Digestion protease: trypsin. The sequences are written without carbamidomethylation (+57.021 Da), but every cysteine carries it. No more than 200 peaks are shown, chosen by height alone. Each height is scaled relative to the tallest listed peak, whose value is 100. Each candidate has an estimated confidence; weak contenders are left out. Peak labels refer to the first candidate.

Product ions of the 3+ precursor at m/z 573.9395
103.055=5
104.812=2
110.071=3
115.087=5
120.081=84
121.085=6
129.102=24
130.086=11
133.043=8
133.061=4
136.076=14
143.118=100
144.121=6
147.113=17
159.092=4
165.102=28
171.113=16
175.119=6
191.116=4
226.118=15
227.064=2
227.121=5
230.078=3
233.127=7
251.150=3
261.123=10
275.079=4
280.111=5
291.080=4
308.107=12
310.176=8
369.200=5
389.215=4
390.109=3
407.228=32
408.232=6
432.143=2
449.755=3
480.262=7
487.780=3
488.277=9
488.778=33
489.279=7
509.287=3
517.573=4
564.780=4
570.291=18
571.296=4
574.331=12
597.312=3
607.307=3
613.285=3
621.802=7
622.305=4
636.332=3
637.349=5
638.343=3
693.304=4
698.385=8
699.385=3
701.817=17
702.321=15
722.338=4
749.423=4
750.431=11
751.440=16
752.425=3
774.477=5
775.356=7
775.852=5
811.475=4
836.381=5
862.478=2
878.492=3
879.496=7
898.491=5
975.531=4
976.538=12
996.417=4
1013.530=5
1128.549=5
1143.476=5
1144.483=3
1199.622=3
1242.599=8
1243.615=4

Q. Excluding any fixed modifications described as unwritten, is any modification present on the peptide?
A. No reportable modification.

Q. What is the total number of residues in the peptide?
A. 14 residues in total.

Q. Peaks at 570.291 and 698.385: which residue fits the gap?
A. A gap of 128.094 fits lysine (K), residue mass 128.095.

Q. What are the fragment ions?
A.
immonium F 120.08
immonium F M+1 121.09
y1-H2O 129.10
y1-NH3 130.09
immonium C(cam) 133.04
immonium Y 136.08
a2 143.12
a2 M+1 144.12
y1 147.11
b2 171.11
ND internal 230.08
YP-CO internal 233.13
YP internal 261.12
CN internal 275.08
FC-CO internal 280.11
FC internal 308.11
y2 310.18
y3-H2O 389.22
CND internal 390.11
y3 407.23
y3 M+1 408.23
y7^2 449.76
y9^2 564.78
y4 570.29
y4 M+1 571.30
y10-NH3^2 613.29
y10^2 621.80
y10^2 M+1 622.31
y11-NH3^2 693.30
y5 698.39
y5 M+1 699.39
y11^2 701.82
y11^2 M+1 702.32
y12^2 775.36
y12^2 M+1 775.85
y6 811.48
y8 1013.53
y9 1128.55
y10 1242.60

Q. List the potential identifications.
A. GIFCNDDSIKYPYK (0.99)

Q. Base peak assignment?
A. Ion a2 is the peak at m/z 143.118: the first 2 residues (GI), charge 1+, minus CO.

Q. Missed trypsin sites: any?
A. The count is 1, after K10.

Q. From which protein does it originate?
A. Phospholipid phosphatase 1 (Plpp1, Q61469), residues 37 to 50.

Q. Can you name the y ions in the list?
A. y1, y2, y3, y4, y5, y6, y7, y8, y9, y10, y11 and y12.